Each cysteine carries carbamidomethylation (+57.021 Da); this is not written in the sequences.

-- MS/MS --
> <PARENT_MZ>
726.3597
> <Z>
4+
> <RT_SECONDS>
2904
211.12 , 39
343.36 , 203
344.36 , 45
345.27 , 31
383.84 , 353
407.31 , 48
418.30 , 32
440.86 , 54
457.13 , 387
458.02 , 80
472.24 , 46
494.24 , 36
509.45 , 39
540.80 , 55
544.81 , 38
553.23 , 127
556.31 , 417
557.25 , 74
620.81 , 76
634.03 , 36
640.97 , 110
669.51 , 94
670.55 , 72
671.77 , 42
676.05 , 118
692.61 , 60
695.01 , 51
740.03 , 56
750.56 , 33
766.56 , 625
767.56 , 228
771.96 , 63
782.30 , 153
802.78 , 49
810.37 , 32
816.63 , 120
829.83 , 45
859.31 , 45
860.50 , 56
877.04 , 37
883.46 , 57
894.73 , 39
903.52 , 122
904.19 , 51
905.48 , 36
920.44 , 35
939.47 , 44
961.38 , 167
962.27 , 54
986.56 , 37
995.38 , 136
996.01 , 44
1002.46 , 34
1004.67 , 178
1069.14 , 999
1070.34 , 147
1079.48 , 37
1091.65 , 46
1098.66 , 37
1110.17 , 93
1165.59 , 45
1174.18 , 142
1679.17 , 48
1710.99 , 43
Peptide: KKYPETQTESQEIGWDSEPLVNPAR
Estimated confidence: firm, 99%
Next best: nothing close
Error: -1.6 ppm
Bonds covered: 11 of 24
Species: Sus scrofa
Measured neutral mass: 2901.410 Da
Order not fixed by the main ion series: K1-E9, Q11-I13, G14-W15, P23-R25
Peak labels: {"y3": 343.36, "y7(2+)": 383.84, "y4": 457.13, "y4 M+1": 458.02, "b9(2+)": 553.23, "y5": 556.31, "y5 M+1": 557.25, "y6": 669.51, "y7": 766.56, "y7 M+1": 767.56, "b13(2+)": 782.30, "b15(2+)": 903.52, "b16(2+)": 961.38, "b17-18(2+)": 995.38, "b17(2+)": 1004.67, "b18(2+)": 1069.14, "b20(2+)": 1174.18, "y15": 1710.99}

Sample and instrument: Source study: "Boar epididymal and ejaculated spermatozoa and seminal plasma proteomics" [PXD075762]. Source species: Sus scrofa domesticus. Conditions of this sample: strain: Pietrain; material: ejaculated spermatozoa; health: mature fertile; fraction: gel band 16; extract: SDS extraction, SDS-PAGE in-gel tryptic digest. Enzyme: trypsin. The spectra come from LTQ Orbitrap Velos, and fragmentation was by CID. Expect fragment mass errors of up to 0.5 m/z.